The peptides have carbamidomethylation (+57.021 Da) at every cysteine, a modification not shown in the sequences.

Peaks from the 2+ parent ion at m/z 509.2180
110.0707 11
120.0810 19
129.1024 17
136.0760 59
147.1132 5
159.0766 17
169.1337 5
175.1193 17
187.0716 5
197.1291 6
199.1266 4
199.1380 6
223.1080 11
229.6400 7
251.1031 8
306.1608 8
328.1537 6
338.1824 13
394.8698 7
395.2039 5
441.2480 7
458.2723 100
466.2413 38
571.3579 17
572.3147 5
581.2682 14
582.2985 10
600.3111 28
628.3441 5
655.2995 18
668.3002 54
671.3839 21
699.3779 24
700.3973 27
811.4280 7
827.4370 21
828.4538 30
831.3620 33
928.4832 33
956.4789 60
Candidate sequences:
1. DAYSDAGYR: 99%
Molecular formula: C43H60N12O17
Calculated monoisotopic mass: 1016.4199 Da
Bonds covered: 7 of 8
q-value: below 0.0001
Precursor neutral mass: 1016.421 Da
Residues whose order the peaks leave open: D1-A2
Matched peaks: 136.0760 imm. Y, 668.3002 y6+, 466.2413 y4+, 831.3620 y7+, 175.1193 y1+, 159.0766 a2+, 581.2682 y5+, 338.1824 y2+, 187.0716 b2+, 395.2039 y3+

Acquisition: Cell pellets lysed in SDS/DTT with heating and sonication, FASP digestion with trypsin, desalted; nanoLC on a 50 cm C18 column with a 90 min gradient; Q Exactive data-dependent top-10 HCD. Digest: trypsin. Tandem mass spectra were obtained on Q Exactive.